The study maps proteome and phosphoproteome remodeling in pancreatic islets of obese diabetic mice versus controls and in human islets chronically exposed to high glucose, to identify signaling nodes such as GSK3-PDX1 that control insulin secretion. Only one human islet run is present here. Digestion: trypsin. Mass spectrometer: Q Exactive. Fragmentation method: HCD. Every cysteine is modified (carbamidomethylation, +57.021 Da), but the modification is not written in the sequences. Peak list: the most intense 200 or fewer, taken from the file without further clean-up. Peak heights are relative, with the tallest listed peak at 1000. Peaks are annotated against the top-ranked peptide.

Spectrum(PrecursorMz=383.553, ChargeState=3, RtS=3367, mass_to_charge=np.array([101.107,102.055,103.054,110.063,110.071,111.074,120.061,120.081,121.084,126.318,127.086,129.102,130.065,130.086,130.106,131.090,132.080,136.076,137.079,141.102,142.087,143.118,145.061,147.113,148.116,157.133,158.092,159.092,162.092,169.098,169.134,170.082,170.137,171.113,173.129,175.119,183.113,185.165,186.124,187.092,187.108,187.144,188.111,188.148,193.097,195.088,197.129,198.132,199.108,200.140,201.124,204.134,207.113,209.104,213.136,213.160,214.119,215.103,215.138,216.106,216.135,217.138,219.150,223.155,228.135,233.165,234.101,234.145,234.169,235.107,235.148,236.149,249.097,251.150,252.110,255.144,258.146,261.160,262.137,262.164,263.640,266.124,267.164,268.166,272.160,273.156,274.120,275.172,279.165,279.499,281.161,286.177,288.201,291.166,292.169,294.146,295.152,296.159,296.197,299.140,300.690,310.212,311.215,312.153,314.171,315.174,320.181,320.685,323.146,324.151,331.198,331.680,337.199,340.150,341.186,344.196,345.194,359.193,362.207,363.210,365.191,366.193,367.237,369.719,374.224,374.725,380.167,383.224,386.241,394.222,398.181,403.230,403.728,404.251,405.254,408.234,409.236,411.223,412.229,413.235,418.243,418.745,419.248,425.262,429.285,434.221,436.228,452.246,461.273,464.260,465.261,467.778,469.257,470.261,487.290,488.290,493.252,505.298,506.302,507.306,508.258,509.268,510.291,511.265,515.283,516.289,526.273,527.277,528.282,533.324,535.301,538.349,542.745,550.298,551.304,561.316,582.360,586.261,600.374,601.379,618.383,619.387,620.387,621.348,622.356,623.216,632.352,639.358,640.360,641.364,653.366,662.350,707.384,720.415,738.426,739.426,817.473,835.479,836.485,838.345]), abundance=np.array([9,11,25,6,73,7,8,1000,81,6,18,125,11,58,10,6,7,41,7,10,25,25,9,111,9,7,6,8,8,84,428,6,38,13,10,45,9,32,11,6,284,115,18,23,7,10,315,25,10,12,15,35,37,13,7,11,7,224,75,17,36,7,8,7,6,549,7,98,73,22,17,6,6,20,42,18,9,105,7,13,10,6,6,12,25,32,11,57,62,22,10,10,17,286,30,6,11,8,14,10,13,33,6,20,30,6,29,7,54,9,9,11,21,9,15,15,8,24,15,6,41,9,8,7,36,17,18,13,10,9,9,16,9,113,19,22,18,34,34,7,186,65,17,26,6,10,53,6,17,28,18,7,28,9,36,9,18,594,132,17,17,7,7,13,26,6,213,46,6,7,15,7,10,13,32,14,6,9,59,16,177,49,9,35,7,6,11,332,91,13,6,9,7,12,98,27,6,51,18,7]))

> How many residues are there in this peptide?
Peptide length = 12 residues.

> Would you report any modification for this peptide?
Yes, this peptide carries deamidation on N2.

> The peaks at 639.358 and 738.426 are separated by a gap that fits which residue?
That is a gap of 99.068, so it matches valine (V) (residue mass 99.068).

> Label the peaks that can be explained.
immonium K at 101.107, immonium H at 110.071, immonium H isotope at 111.074, y1-H2O at 129.102, y1-NH3 at 130.086, y1-H2O isotope at 130.106, y1-NH3 isotope at 131.090, y1 at 147.113, y1 isotope at 148.116, y2-H2O at 186.124, a2 at 187.108, a2 isotope at 188.111, y2 at 204.134, b2 at 215.103, b2 isotope at 216.106, int(IGG) at 228.135, int(GGH) at 252.110, y3-NH3 at 258.146, y6^2+ at 263.640, int(GHA) at 266.124, y3 at 275.172, y9^3+ at 279.165, y9^3+ isotope at 279.499, a3 at 286.177, int(VPV) at 296.197, int(PVI) at 310.212, int(PVI) isotope at 311.215, int(N(deam)VP) at 312.153, b3 at 314.171, b3 isotope at 315.174, y7^2+ at 320.181, y7^2+ isotope at 320.685, int(GGHA) at 323.146, int(GGHA) isotope at 324.151, int(IGGH) at 365.191, int(IGGH) isotope at 366.193, int(PVIG) at 367.237, y8^2+ at 369.719, y4-H2O at 394.222, b4 at 411.223, y9^2+ at 418.243, y9^2+ isotope at 418.745, y9^2+ 2nd isotope at 419.248, b10-H2O^2+ at 464.260, y10^2+ at 467.778, y5 at 469.257, y5 isotope at 470.261, b5 at 510.291, y6 at 526.273, y6 isotope at 527.277, y6 2nd isotope at 528.282, int(PVIGGH) at 561.316, y7 at 639.358, y7 isotope at 640.360, y7 2nd isotope at 641.364, y8 at 738.426, y8 isotope at 739.426, y9 at 835.479, y9 isotope at 836.485

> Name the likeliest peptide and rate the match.
1. VN(deam)VPVIGGHAGK (0.98)